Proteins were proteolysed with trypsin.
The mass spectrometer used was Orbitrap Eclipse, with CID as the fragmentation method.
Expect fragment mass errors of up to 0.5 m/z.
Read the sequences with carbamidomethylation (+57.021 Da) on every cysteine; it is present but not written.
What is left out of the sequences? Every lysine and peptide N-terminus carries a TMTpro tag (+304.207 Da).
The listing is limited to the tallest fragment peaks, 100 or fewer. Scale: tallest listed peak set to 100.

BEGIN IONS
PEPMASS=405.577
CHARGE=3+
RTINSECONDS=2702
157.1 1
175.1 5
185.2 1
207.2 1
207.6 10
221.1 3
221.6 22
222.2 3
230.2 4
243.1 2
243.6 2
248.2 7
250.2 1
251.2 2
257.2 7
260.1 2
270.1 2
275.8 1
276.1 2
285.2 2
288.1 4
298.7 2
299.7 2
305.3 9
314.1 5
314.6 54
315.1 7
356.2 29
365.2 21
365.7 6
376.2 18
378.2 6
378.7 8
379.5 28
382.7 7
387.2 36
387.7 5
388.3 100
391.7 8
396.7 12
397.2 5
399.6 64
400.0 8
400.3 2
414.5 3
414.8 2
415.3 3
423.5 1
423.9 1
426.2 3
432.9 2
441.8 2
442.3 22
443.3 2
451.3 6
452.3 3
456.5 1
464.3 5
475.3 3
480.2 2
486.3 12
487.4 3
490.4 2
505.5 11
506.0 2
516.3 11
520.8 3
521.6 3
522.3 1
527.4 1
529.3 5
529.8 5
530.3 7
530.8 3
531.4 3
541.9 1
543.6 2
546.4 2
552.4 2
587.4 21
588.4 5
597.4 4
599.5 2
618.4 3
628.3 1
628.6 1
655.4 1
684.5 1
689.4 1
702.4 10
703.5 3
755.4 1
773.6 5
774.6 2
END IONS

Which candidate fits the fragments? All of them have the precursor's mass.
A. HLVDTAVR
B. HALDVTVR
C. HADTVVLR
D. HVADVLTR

Answer: C
The b and y ion matches total 6 for A, 9 for B, 17 for C and 7 for D.

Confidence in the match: high, 99%
Fragment ions: y1 = 175.1; y2 = 288.1; y3 = 387.2; y4 = 486.3; y5 = 587.4; y6 = 702.4; b1 = 442.3; b1++ = 221.6; b3++ = 314.6; b4++ = 365.2; b6++ = 464.3; b7++ = 520.8; b4-H2O++ = 356.2; parent-H2O+++ = 399.6; b1 iso1 = 443.3; y4 iso1 = 487.4; y5 iso1 = 588.4; y6 iso1 = 703.5